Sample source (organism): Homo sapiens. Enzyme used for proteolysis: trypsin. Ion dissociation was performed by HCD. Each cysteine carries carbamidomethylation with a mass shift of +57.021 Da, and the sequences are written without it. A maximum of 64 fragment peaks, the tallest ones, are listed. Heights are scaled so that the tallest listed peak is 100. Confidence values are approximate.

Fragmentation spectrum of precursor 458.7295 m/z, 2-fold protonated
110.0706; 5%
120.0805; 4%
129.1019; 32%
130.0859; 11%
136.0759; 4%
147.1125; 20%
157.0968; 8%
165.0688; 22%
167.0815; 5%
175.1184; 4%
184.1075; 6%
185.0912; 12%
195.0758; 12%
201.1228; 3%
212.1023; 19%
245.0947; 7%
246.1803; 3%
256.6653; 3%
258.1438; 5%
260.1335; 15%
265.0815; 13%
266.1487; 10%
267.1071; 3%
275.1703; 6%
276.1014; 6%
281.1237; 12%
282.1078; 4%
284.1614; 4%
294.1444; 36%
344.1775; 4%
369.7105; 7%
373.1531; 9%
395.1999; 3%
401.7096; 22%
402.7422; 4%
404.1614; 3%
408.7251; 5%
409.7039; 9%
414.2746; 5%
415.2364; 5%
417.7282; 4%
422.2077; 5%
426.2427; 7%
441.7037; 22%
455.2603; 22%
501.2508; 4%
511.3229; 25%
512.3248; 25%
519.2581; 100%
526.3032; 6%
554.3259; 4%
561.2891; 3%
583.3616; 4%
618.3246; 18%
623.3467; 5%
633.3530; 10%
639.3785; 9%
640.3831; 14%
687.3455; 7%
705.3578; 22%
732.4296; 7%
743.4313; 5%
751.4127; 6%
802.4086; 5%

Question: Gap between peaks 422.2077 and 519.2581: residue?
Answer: Here the gap is 97.0504, a match for proline (P) with its residue mass of 97.0528.

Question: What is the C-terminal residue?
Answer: K, that is, lysine.

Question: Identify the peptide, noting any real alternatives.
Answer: NPSVPM[Oxidation]QK (high)

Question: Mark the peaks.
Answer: 129.1019 (y1-H2O), 130.0859 (y1-NH3), 147.1125 (y1), 157.0968 (internal PS-CO), 167.0815 (internal PS-H2O), 184.1075 (a2), 185.0912 (internal PS), 195.0758 (b2-NH3), 212.1023 (b2), 245.0947 (internal PM[Oxidation]), 258.1438 (y2-NH3), 260.1335 (y4²⁺), 266.1487 (internal PSV-H2O), 275.1703 (y2), 276.1014 (internal M[Oxidation]Q), 281.1237 (b3-H2O), 282.1078 (b3-NH3), 284.1614 (internal PSV), 344.1775 (y6-H2O²⁺), 369.7105 (y7-CH4SO²⁺), 373.1531 (internal PM[Oxidation]Q), 401.7096 (y7²⁺), 422.2077 (y3), 455.2603 (y4-CH4SO), 501.2508 (y4-H2O), 519.2581 (y4), 554.3259 (y5-CH4SO), 618.3246 (y5), 687.3455 (y6-H2O), 705.3578 (y6), 802.4086 (y7)

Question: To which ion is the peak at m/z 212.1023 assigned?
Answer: m/z 212.1023 is assigned as b2, that is, the first 2 residues (NP), charge 1+.